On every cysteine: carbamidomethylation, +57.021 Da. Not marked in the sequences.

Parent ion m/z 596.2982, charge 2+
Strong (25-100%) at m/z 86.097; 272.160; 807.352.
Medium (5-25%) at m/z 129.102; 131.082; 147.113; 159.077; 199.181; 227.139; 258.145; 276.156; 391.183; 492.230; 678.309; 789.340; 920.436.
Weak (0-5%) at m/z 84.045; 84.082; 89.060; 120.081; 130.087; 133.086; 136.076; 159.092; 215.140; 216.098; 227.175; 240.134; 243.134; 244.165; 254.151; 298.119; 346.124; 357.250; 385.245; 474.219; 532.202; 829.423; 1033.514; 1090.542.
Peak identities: 147.11 [y1] | 276.16 [y2] | 391.18 [y3] | 492.23 [y4] | 678.31 [y5] | 807.35 [y6] | 920.44 [y7] | 1033.51 [y8] | 1090.54 [y9] | 159.08 [b2] | 272.16 [b3] | 385.25 [b4] | 129.10 [y1-H2O] | 130.09 [y1-NH3] | 258.15 [y2-H2O] | 474.22 [y4-H2O] | 789.34 [y6-H2O] | 254.15 [b3-H2O] | 131.08 [a2] | 244.17 [a3] | 357.25 [a4] | 199.18 [LI-CO internal] | 215.14 [IE-CO internal] | 227.18 [LI internal] | 243.13 [IE internal] | 346.12 [TDE internal] | 532.20 [EWTD internal] | 84.05 [imm E-H2O] | 84.08 [imm K-NH3] | 86.10 [imm L/I] | 159.09 [imm W]
Possible peptides: {"TGLIEWTDEK": 0.99}
PTMs: none | Elemental formula: C53H82N12O19 | Calculated monoisotopic mass: 1190.5819 Da | Precursor mass error: -0.1 ppm | Cleavages seen: 9 of 9 | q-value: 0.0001 | Taxon: Myxococcus xanthus

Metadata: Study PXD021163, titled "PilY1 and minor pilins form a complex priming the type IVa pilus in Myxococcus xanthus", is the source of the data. Sample origin: Myxococcus xanthus DK 1622. Sample conditions: strain: DK1622 derivative. Digestion: trypsin. These spectra were measured on Q Exactive.